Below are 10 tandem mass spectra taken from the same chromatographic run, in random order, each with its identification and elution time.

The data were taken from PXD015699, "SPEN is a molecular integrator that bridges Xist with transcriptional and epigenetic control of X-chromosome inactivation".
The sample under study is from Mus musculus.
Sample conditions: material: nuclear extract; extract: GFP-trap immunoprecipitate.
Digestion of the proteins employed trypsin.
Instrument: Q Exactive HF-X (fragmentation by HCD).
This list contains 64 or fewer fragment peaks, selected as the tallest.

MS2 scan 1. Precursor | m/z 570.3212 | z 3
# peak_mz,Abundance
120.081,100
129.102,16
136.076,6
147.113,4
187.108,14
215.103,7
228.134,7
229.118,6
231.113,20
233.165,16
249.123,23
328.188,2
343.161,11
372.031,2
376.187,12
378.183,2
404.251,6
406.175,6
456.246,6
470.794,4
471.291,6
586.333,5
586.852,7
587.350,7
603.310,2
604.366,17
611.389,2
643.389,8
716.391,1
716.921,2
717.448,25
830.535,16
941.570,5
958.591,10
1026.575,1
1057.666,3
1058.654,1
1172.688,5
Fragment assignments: 147.113 [y1] | 404.251 [y3] | 604.366 [y5] | 717.448 [y6] | 830.535 [y7] | 958.591 [y8] | 1057.666 [y9] | 1172.688 [y10] | 586.852 [y10^2+] | 643.389 [y11^2+] | 716.921 [y12^2+] | 129.102 [y1-H2O] | 941.570 [y8-NH3] | 470.794 [y8-H2O^2+] | 471.291 [y8-NH3^2+] | 406.175 [b3-H2O] | 249.123 [a2] | 187.108 [int. DV-CO] | 215.103 [int. DV] | 228.134 [int. VQ] | 229.118 [int. LD] | 328.188 [int. LDV] | 343.161 [int. DVQ] | 376.187 [int. FLD] | 456.246 [int. LDVQ] | 120.081 [imm(F)] | 587.350 [y10^2+ isotope]
Rank 1: EFFLDVQILSLKEK 99%
tR = 82.4 min

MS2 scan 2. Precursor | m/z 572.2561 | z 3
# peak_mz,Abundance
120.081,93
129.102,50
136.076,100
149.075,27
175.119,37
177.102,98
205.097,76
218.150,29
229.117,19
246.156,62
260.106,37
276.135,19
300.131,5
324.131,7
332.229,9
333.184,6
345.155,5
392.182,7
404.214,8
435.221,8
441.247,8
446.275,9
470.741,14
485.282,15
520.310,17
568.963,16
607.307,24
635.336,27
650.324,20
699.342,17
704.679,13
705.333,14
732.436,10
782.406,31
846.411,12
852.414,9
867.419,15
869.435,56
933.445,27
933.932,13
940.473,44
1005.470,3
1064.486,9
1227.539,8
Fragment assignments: 218.150 [y2] | 404.214 [y4] | 699.342 [y7] | 846.411 [y8] | 933.445 [y9] | 1064.486 [y10] | 1227.539 [y11] | 260.106 [b2] | 129.102 [y1-H2O] | 324.131 [int. HAD] | 392.182 [int. VEY] | 120.081 [imm(F)] | 136.076 [imm(Y)]
Rank 1: MQVEYMSFSAHADAK 99%
tR = 49.4 min

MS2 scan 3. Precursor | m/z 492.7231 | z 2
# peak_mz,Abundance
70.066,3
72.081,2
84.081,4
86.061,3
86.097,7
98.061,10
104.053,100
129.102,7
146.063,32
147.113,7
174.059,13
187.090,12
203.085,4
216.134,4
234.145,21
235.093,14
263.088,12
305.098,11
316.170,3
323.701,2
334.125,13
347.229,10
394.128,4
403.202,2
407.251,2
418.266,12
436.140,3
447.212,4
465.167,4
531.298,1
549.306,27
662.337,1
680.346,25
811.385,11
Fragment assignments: 147.113 [y1] | 234.145 [y2] | 347.229 [y3] | 418.266 [y4] | 549.306 [y5] | 680.346 [y6] | 811.385 [y7] | 174.059 [b1] | 305.098 [b2] | 436.140 [b3] | 129.102 [y1-H2O] | 216.134 [y2-H2O] | 531.298 [y5-H2O] | 662.337 [y6-H2O] | 146.063 [a1] | 203.085 [int. MA] | 235.093 [int. MM-CO] | 263.088 [int. MM] | 316.170 [int. MAL] | 334.125 [int. MMA] | 394.128 [int. MMM] | 403.202 [int. MALS] | 447.212 [int. MMAL] | 465.167 [int. MMMA] | 84.081 [imm(K-NH3)] | 86.097 [imm(L/I)] | 104.053 [imm(M)]
Rank 1: [+42.0106]-MMMMALSK 99%
tR = 90.5 min

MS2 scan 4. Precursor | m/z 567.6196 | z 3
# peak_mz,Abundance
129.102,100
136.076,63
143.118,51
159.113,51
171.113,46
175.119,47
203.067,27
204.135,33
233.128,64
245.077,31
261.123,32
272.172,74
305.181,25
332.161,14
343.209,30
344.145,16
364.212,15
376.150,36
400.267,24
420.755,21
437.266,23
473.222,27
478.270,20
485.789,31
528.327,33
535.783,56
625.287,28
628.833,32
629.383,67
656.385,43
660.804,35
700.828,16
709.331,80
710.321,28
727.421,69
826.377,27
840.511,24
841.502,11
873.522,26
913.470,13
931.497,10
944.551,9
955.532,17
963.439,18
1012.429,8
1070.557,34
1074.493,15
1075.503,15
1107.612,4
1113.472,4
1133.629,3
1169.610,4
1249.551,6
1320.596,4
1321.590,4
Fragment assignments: 204.135 [y2] | 305.181 [y3] | 826.377 [y8] | 963.439 [y9] | 625.287 [y12^2+] | 1320.596 [y13] | 660.804 [y13^2+] | 709.331 [y14^2+] | 171.113 [b2] | 129.102 [y1-H2O] | 473.222 [y9-H2O^2+] | 143.118 [a2] | 1321.590 [y13 isotope]
Rank 1: GLIPAGTQHSMMATTGK 99%
Probable co-eluting peptide: KKKPDYLPYAEDESVDDLAQQKPR, charge 5, m/z 567.49; its peaks: 175.119 [y1] | 272.172 [y2] | 400.267 [y3] | 528.327 [y4] | 656.385 [y5] | 727.421 [y6] | 873.522 [b7] | 955.532 [y8] | 1070.557 [y9] | 1133.629 [b9]
tR = 43.1 min

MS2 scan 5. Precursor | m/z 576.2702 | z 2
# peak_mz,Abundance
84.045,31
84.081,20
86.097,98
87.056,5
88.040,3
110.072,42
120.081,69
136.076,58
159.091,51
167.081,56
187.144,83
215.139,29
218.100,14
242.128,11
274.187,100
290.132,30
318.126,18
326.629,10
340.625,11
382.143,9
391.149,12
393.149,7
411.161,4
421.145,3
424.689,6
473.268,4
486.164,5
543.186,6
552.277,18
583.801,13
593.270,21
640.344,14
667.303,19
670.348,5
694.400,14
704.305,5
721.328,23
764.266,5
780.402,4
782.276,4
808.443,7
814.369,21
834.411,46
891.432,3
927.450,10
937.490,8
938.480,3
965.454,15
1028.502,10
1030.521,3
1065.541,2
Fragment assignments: 593.270 [y5] | 721.328 [y6] | 834.411 [y7] | 965.454 [y8] | 318.126 [b2] | 704.305 [y6-NH3] | 290.132 [a2] | 84.045 [imm(E-H2O)] | 86.097 [imm(L/I)] | 159.091 [imm(W)]
Rank 1: WMLQSMAER 98%
Probable co-eluting peptide: QMEDGHTLFDYDVR, charge 3, m/z 575.92; its peaks: 274.187 [y2] | 552.277 [y4] | 667.303 [y5] | 814.369 [y6] | 927.450 [y7] | 1028.502 [y8]
tR = 55.5 min

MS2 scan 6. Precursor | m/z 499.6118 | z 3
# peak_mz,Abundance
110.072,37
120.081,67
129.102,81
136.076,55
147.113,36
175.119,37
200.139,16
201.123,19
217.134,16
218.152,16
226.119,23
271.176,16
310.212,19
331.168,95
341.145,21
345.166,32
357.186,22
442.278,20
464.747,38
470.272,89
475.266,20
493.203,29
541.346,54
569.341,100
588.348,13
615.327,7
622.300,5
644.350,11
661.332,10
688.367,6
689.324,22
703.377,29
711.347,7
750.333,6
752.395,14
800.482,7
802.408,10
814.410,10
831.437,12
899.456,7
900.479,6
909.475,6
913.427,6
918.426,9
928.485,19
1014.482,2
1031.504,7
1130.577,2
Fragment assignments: 147.113 [y1] | 218.152 [y2] | 475.266 [y4] | 588.348 [y5] | 703.377 [y6] | 831.437 [y7] | 928.485 [y8] | 464.747 [y8^2+] | 357.186 [b3] | 470.272 [b4] | 569.341 [b5] | 909.475 [b8] | 129.102 [y1-H2O] | 200.139 [y2-H2O] | 201.123 [y2-NH3] | 271.176 [y3-H2O] | 814.410 [y7-NH3] | 442.278 [a4] | 541.346 [a5] | 310.212 [int. LVP] | 341.145 [int. PQD] | 711.347 [int. PQDLWA]
Rank 1: ARELVPQDLWAAK 99%
tR = 55.2 min

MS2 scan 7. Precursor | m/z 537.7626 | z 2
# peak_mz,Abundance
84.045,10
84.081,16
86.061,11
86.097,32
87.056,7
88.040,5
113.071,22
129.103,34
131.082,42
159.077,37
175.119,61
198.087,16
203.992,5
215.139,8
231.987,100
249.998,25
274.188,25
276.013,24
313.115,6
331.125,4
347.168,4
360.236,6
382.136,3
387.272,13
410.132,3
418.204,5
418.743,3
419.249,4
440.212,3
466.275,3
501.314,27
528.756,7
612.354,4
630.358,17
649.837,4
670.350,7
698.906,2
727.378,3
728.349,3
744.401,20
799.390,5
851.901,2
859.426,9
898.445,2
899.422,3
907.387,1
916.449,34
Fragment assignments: 175.119 [y1] | 274.188 [y2] | 387.272 [y3] | 501.314 [y4] | 630.358 [y5] | 744.401 [y6] | 859.426 [y7] | 916.449 [y8] | 159.077 [b2] | 331.125 [b4] | 727.378 [y6-NH3] | 898.445 [y8-H2O] | 899.422 [y8-NH3] | 198.087 [b3-H2O] | 313.115 [b4-H2O] | 131.082 [a2] | 528.756 [parent-H2O^2+] | 84.045 [imm(E-H2O)] | 86.097 [imm(L/I)] | 87.056 [imm(N)] | 88.040 [imm(D)]
Rank 1: GTGDNENLVR 99%
tR = 26.1 min

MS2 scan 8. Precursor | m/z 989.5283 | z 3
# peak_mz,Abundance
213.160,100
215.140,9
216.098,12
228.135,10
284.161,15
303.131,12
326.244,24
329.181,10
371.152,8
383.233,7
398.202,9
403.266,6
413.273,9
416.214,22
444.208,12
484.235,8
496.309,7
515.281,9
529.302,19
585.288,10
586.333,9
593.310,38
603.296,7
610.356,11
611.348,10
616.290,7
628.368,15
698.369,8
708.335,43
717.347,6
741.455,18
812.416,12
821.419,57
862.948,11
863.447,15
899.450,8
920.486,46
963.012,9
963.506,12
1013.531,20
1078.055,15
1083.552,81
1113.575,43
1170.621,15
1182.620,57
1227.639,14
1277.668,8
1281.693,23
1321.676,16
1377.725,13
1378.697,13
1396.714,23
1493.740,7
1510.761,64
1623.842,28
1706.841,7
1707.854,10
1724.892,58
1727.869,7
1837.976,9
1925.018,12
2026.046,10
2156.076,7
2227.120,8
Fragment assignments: 403.266 [y3] | 593.310 [y5] | 708.335 [y6] | 821.419 [y7] | 920.486 [y8] | 1083.552 [y9] | 1182.620 [y10] | 1281.693 [y11] | 1396.714 [y12] | 1510.761 [y13] | 1623.842 [y14] | 812.416 [y14^2+] | 1724.892 [y15] | 862.948 [y15^2+] | 1837.976 [y16] | 1925.018 [y17] | 963.012 [y17^2+] | 2026.046 [y18] | 1013.531 [y18^2+] | 1078.055 [y19^2+] | 1113.575 [y20^2+] | 1277.668 [y23^2+] | 1377.725 [y25^2+] | 213.160 [b2] | 326.244 [b3] | 413.273 [b4] | 628.368 [b6] | 741.455 [b7] | 1378.697 [y12-H2O] | 1493.740 [y13-NH3] | 1707.854 [y15-NH3] | 496.309 [b5-H2O] | 610.356 [b6-H2O] | 611.348 [b6-NH3] | 215.140 [int. IT] | 216.098 [int. TN] | 228.135 [int. NI] | 303.131 [int. STN] | 329.181 [int. TNI] | 416.214 [int. LSTN] | 444.208 [int. TIND] | 863.447 [y15^2+ isotope] | 963.506 [y17^2+ isotope]
Rank 1: VILSTNIAETSITINDVVYVIDSCKQK 99%
tR = 98.4 min

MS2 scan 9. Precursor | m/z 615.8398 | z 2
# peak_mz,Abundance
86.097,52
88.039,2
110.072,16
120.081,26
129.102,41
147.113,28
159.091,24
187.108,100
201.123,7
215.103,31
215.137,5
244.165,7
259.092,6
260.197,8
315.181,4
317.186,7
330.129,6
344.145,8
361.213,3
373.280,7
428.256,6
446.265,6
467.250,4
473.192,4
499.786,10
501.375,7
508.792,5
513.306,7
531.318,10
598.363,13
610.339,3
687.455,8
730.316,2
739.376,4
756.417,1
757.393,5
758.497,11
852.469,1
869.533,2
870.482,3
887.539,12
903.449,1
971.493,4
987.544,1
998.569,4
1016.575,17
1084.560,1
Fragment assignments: 147.113 [y1] | 260.197 [y2] | 373.280 [y3] | 501.375 [y4] | 687.455 [y5] | 758.497 [y6] | 887.539 [y7] | 1016.575 [y8] | 508.792 [y8^2+] | 215.103 [b2] | 344.145 [b3] | 473.192 [b4] | 971.493 [b8] | 1084.560 [b9] | 129.102 [y1-H2O] | 869.533 [y7-H2O] | 998.569 [y8-H2O] | 499.786 [y8-H2O^2+] | 88.039 [a1] | 187.108 [a2] | 259.092 [int. EE] | 315.181 [int. WK] | 330.129 [int. EEA] | 86.097 [imm(L/I)] | 159.091 [imm(W)]
Rank 1: DVEEAWKLLK 99%
tR = 62.2 min

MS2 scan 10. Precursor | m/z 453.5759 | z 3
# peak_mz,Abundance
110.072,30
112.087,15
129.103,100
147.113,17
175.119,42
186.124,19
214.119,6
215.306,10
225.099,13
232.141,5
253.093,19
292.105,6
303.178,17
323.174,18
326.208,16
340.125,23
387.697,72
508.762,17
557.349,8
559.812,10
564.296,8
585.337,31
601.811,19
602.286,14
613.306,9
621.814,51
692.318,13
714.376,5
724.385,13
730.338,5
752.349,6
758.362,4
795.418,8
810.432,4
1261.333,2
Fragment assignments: 175.119 [y1] | 232.141 [y2] | 323.174 [y5^2+] | 387.697 [y6^2+] | 508.762 [y8^2+] | 585.337 [b5] | 714.376 [b6] | 564.296 [b9^2+] | 621.814 [y10-NH3^2+] | 112.087 [imm(R-NH3)]
Rank 1: VSRIEEREQGR 99%
tR = 17.6 min